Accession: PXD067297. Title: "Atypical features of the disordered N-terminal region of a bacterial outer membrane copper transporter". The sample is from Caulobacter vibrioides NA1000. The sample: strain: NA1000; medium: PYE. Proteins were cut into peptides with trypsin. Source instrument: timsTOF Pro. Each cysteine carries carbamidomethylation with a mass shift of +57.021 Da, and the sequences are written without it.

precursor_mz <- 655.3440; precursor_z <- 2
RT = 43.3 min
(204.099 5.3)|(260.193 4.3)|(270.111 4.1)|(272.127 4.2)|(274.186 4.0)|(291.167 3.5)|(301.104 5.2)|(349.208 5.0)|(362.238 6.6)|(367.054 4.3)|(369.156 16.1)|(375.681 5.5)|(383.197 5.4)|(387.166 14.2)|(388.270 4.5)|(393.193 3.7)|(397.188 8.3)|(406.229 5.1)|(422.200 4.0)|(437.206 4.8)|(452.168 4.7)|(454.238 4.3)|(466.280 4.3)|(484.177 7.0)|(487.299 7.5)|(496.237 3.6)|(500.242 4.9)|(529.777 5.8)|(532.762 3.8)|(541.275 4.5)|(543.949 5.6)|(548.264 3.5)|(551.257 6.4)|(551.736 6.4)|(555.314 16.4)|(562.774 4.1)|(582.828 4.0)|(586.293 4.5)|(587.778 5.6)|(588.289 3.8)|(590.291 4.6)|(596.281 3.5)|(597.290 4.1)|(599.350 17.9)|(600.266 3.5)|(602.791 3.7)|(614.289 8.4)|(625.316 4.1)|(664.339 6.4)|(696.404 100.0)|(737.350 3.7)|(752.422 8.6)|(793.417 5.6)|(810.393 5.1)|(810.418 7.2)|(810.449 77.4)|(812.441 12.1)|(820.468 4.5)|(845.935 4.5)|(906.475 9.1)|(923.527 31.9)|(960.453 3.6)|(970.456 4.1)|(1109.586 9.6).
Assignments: 274.186 -> y2+ +VR; 599.350 -> y5+ +PDL; 696.404 -> y6+ +P; 810.449 -> y7+ +N; 923.527 -> y8+ +L; 555.314 -> y9++ +W; 387.166 -> b3+ +EAW; 500.242 -> b4+ +L; 614.289 -> b5+ +N; 793.417 -> y7-NH3+; 369.156 -> b3-H2O+; 596.281 -> b5-H2O+; 586.293 -> a5+
Likeliest peptide: EAWLNPPDLVR
Reliability: 0.99
Modified residues: none
Chemical formula: C60H92N16O17
Calculated monoisotopic mass: 1308.6826 Da
Precursor error: -7.0 ppm
Explained intensity: 53%
Cleavages seen: 6 of 10
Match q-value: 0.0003
Organism: Caulobacter vibrioides